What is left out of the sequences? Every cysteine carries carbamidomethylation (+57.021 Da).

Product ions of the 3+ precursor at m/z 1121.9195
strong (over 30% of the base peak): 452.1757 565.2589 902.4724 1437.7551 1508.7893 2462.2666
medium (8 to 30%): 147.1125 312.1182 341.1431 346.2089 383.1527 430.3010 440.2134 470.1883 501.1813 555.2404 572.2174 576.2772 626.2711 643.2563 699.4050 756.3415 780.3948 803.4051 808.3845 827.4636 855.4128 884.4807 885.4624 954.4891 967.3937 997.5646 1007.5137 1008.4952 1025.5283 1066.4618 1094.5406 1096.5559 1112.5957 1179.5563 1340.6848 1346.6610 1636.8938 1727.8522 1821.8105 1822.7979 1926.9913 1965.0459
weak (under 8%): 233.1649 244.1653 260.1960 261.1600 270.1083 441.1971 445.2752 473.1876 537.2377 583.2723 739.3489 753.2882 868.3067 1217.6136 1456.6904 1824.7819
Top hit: KQGFDLNVPGGEVDASLKAPEVDIGGAGPDVALK - 0.90
Modified residues: none
Molecular formula: C148H239N39O50
Monoisotopic mass: 3362.7358 Da
Matched intensity: 47%
Cleavages seen: 15 of 33
Observed mass: 3362.737 Da
What each peak is: y1 147.1125, y2 260.1960, y4 430.3010, y7 699.4050, y9 827.4636, y10 884.4807, y11 997.5646, y12 1112.5957, y15 1437.7551, y16 1508.7893, y17 1636.8938, y26 2462.2666, b5 576.2772, b7 803.4051, b8 902.4724, b14 1456.6904, b17 1727.8522, b19 1926.9913, int. GPD 270.1083, int. PGGE 341.1431, int. PGGEV 440.2134, int. PEVD 441.1971, int. PGGEVD 555.2404

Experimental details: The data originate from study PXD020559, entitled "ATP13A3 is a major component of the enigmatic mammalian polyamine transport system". The sample comes from Cricetulus griseus. Conditions of this sample: strain: CHO cells; material: cells; extract: membrane fraction. Protease used: trypsin. Mass spectrometer used: Q Exactive HF. Note that fragments of known charge are reported as if singly charged.